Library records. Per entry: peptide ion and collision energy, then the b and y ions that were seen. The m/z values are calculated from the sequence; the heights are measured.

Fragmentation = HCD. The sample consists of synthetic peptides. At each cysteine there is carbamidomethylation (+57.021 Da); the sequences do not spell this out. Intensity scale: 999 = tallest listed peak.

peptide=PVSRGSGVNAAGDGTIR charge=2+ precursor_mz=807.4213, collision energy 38
175.1190:376 = y1,
197.1284:143 = b2,
427.7276:87 = b9^2,
440.2616:94 = b4,
446.2722:999 = y4,
463.2462:44 = b10^2,
561.2991:28 = y5,
584.7889:28 = b13^2,
618.3206:35 = y6,
689.3577:78 = y7,
709.3608:41 = y15^2,
720.3655:26 = b16^2,
760.3948:111 = y8,
854.4479:49 = b9,
874.4377:113 = y9,
925.4850:34 = b10,
996.5221:90 = b11,
1030.5276:101 = y11,
1117.5596:33 = y12,
1168.5706:567 = b13,
1174.5811:255 = y13,
1326.6396:43 = b15

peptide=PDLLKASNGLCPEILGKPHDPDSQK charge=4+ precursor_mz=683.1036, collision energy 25
147.1128:28 = y1,
213.0870:77 = b2,
326.1711:68 = b3,
362.2034:48 = y3,
363.2133:15 = b7^2,
439.2551:79 = b4,
448.7455:21 = b9^2,
462.2145:31 = y8^2,
505.2875:85 = b10^2,
520.9387:433 = y14^3,
526.2620:10 = y9^2,
554.7727:63 = y10^2,
567.3501:16 = b5,
574.2823:478 = y15^3,
574.2831:478 = y5,
585.3028:187 = b11^2,
611.3148:92 = y11^2,
611.9770:10 = y16^3,
638.3872:46 = b6,
667.8568:98 = y12^2,
689.3101:16 = y6,
698.3505:47 = b13^2,
719.3771:54 = b20^3,
732.3781:75 = y13^2,
754.8925:25 = b14^2,
764.3865:37 = y21^3,
780.9045:999 = y14^2,
790.0704:22 = b22^3,
802.0812:31 = y22^3,
811.4346:18 = b15^2,
839.7758:51 = y23^3,
860.9198:229 = y15^2,
878.1182:55 = y24^3,
896.4836:43 = b9,
917.4618:13 = y16^2,
923.4218:70 = y8,
1009.5677:117 = b10,
1078.5620:12 = b20^2,
1108.5382:25 = y10,
1169.5983:77 = b11

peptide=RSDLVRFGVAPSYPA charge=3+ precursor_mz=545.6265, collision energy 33
187.1077:999 = y2,
350.1711:25 = y3,
359.1674:64 = b3,
466.2591:9 = b8^2,
515.7933:25 = b9^2,
534.2559:7 = y5,
551.3118:129 = b10^2,
599.8382:18 = b11^2,
643.3542:560 = b12^2,
696.3695:44 = y13^2,
724.8859:672 = b13^2

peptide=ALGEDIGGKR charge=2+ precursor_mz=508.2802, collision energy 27
175.1190:71 = y1,
185.1284:423 = b2,
242.1499:99 = b3,
265.6741:10 = y5^2,
303.2139:6 = y2,
323.1876:26 = y6^2,
360.2354:39 = y3,
371.1925:54 = b4,
387.7089:48 = y7^2,
416.2196:858 = y8^2,
417.2568:307 = y4,
472.7616:460 = y9^2,
486.2195:97 = b5,
530.3409:225 = y5,
599.3035:27 = b6,
645.3679:297 = y6,
656.3250:4 = b7,
713.3464:3 = b8,
774.4105:89 = y7,
831.4319:999 = y8,
841.4414:9 = b9,
944.5160:12 = y9

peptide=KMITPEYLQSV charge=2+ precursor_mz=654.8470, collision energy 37
118.0863:630 = y1,
205.1183:999 = y2,
373.2268:185 = b3,
474.2745:464 = b4,
700.3698:789 = b6,
835.4196:152 = y7,
863.4332:783 = b7,
976.5172:198 = b8